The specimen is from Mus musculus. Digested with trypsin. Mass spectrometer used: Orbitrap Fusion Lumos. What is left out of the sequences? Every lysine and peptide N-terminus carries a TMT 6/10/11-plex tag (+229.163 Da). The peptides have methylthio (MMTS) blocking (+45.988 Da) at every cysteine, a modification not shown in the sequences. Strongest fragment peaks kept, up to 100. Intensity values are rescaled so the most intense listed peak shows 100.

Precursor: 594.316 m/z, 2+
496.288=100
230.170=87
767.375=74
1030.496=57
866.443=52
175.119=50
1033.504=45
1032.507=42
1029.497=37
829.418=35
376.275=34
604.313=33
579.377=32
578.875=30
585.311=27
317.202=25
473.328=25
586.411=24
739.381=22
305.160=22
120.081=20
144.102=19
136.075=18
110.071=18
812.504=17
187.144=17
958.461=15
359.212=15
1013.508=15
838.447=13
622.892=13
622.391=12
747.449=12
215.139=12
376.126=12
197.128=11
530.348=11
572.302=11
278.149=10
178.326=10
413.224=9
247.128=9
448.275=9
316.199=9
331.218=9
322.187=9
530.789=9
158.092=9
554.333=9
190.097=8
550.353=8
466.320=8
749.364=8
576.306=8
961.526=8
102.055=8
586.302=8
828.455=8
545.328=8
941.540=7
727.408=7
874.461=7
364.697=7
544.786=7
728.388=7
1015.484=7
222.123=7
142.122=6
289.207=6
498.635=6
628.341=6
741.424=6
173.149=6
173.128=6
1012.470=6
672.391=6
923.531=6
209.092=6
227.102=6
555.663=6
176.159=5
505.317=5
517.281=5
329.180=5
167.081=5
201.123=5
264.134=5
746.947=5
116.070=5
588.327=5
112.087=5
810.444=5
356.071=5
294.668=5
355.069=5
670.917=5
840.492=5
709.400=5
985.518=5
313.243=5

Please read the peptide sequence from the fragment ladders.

With m/z 594.316 and charge 2+, the precursor has a neutral mass of 1186.617 Da.

y series, C-terminal end first, starting from the mass of water plus a proton (19.018):
y1 175.119: +156.101 = R
y2 322.187: +147.068 = F
y? 829.418: +507.231 = a gap that this step does not resolve
Beyond the last y ion, up to the whole peptide (MH+): 358.21 = E with the terminal +229.16

Start at 1.007 (a proton) and follow the b series from the N-terminus:
b1 359.212: +358.205 = E with the terminal +229.16
b3 517.281: +158.069 = possibly A + S, or G + T
b4 604.313: +87.032 = S
b5 767.375: +163.062 = Y
b6 866.443: +99.068 = V
b7 1013.508: +147.065 = F
Subtract the last b ion from the whole peptide (MH+, less water): 156.11 = R

That gives E(158.069 Da)SYVFR; these steps do not settle the rest.

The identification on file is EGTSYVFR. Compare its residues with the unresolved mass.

GT weighs 158.069, for the gap of 158.069.
Peptide mass: 1186.619 Da (calculated).

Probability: 99%
Assignments:
immonium E 102.055
immonium R-NH3 112.087
immonium F 120.081
immonium Y 136.075
y1-NH3 158.092
y1 175.119
intact tag 230.170
y2-NH3 305.160
y2 322.187
a1 331.218
b1 359.212
b3 517.281
parent-H2O++ 585.311
b4-H2O 586.302
b4 604.313
a5 739.381
b5-H2O 749.364
b5 767.375
y7 829.418
a6 838.447
b6 866.443
a7 985.518
b7 1013.508